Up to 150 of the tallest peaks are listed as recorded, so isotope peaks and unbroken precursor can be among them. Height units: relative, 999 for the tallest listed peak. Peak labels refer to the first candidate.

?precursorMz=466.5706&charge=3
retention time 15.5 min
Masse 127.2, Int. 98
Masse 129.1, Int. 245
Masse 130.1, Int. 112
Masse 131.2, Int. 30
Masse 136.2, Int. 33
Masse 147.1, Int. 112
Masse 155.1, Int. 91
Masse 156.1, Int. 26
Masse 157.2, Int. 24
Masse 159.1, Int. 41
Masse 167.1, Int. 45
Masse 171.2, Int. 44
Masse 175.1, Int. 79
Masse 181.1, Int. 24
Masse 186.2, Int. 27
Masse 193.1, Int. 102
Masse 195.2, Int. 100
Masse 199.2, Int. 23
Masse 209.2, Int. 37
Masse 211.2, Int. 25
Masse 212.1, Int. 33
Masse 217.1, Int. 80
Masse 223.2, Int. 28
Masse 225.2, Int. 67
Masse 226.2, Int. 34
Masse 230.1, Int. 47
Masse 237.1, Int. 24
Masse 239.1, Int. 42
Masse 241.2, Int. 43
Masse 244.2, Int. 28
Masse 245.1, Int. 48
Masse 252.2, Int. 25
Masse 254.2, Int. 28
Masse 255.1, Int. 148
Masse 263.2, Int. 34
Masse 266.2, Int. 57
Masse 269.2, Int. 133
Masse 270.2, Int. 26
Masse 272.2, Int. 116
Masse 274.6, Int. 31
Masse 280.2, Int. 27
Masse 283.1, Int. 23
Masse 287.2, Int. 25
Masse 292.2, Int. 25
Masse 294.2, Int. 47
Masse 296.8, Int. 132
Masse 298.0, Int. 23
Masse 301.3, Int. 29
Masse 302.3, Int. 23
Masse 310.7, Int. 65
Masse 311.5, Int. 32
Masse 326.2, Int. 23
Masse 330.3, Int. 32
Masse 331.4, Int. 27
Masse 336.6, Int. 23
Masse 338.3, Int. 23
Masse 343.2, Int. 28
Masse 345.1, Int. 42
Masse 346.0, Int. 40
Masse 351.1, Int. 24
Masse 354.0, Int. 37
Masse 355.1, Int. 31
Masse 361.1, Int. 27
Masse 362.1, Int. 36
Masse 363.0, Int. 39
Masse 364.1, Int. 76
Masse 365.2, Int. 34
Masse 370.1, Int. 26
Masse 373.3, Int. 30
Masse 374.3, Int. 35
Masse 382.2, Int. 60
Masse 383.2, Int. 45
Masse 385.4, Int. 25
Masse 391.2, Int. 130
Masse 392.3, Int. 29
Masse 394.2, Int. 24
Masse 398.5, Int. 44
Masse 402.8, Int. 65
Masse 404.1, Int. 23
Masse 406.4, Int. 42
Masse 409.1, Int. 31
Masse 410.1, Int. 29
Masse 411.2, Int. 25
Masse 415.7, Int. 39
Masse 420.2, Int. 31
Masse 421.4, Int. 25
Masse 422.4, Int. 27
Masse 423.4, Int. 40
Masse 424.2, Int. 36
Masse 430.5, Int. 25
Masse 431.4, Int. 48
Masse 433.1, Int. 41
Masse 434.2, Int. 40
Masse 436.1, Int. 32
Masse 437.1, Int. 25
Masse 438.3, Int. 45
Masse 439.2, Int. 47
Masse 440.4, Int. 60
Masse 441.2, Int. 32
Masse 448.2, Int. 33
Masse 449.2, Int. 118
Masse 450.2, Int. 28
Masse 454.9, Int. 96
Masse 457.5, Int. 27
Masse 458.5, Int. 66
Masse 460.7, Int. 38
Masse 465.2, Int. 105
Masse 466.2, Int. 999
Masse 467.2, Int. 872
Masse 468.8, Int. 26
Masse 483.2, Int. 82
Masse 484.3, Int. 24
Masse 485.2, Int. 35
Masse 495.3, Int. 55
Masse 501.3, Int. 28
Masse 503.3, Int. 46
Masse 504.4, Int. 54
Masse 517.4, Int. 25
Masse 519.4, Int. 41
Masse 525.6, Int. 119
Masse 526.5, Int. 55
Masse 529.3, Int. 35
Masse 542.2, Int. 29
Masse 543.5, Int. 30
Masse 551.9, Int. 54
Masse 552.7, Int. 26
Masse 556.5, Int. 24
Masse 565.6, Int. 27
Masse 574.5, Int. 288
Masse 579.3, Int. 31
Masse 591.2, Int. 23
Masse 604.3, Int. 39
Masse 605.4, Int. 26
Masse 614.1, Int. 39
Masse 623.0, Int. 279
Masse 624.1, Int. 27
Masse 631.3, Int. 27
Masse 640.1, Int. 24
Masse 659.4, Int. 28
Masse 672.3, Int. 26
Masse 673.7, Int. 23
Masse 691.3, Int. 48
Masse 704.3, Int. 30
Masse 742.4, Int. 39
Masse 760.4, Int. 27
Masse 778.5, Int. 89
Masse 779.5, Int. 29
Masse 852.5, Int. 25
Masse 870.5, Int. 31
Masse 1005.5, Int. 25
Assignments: 147.1 is y1 +K, 294.2 is y2 +F, 391.2 is y3 +P, 519.4 is y4 +K, 691.3 is y6 +GD, 778.5 is y7 +S, 458.5 is y8++ +H, 269.2 is b2 +HM, 382.2 is b3 +L, 483.2 is b4 +T, 440.4 is b8++, 504.4 is b9++ +K, 336.6 is b9+++, 129.1 is y1-H2O, 501.3 is y4-H2O, 364.1 is b3-H2O, 392.3 is y3 isotope, 484.3 is b4 isotope, 779.5 is y7 isotope
Suggested sequence: HMLTHSGDKPFK
Confidence: secure, 99%
Not ruled out: none
PTMs: none
Elemental formula: C62H96N18O17S
Calculated mass: 1396.6922 Da
Mass error: -1.6 ppm
Matched intensity: 15%
Bonds covered: 9 of 11

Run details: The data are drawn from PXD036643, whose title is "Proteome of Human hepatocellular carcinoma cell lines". The sample derives from Homo sapiens. Conditions of this sample: run type: fraction series; strain: HCCLM3; material: cultured cells; health: hepatocellular carcinoma; medium: DMEM with 10% fetal bovine serum; extract: whole-cell lysate tryptic peptides, high-pH reversed-phase fractionated; fraction: 4. Digestion was done with trypsin. Recorded with HCD fragmentation (instrument: Q Exactive HF). MS2 resolution: low (0.5 m/z tolerance).